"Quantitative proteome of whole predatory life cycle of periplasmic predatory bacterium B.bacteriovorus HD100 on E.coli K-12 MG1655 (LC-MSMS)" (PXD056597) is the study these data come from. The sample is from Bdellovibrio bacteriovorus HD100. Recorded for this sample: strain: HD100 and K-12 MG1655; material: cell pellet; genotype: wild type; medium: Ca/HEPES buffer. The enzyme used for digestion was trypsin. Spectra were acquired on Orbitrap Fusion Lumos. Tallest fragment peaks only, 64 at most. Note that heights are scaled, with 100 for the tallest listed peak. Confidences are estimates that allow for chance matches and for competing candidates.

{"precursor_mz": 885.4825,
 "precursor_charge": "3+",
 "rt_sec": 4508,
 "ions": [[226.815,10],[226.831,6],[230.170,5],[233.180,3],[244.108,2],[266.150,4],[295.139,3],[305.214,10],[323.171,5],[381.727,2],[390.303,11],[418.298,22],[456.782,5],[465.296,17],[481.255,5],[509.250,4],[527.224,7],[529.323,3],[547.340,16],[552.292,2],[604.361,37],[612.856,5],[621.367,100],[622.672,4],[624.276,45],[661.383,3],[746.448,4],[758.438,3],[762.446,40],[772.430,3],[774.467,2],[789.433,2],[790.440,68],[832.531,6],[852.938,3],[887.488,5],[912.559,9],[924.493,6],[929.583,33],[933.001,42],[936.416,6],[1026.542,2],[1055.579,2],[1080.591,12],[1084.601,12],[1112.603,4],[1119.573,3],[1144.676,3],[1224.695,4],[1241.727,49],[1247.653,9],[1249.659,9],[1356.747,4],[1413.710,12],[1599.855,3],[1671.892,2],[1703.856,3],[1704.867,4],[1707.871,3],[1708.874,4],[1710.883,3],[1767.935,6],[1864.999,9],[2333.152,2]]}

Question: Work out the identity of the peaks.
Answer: y4 832.531, y5 +P 929.583, y5 2+ 465.296, y6 2+ +Q 529.323, y7 +S 1144.676, y8 +P 1241.727, y8 2+ 621.367, y9 +D 1356.747, y11 +GW 1599.855, y13 +PA 1767.935, y14 +P 1864.999, y14 2+ 933.001, b1 +(tmtpro)-I 418.298, b2 +E 547.340, b3 +G 604.361, b4 +W 790.440, b5 +P 887.488, b7 +PA 1055.579, b8 +G 1112.603, b10 +WD 1413.710, y5-NH3 912.559, y5-NH3 2+ 456.782, y8-NH3 1224.695, y8-NH3 2+ 612.856, y14-NH3 2+ 924.493, b4-H2O 772.430, a1 390.303, a4 762.446, a8 1084.601, int(GW) 244.108, int(PPA) 266.150, int(QPP) 323.171, int(PPAGW) 509.250, int(PAGWD) 527.224, int(PPAGWD) 624.276, whole tag 305.214

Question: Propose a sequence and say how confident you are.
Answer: (tmtpro)-IEGWPPAGWDPSQPPQK(tmtpro)R (prob. 99%)

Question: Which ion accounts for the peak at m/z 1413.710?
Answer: The signal at m/z 1413.710 is annotated b10: the first 10 residues (IEGWPPAGWD), charge 1+.

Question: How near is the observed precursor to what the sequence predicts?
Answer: Taking 885.4827 as the calculated m/z, the error equals -0.2 ppm.

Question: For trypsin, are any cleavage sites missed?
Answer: 1 missed, following K17.

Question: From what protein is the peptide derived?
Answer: DNA-directed RNA polymerase subunit alpha (rpoA, Q6MJ36), residues 322 to 339.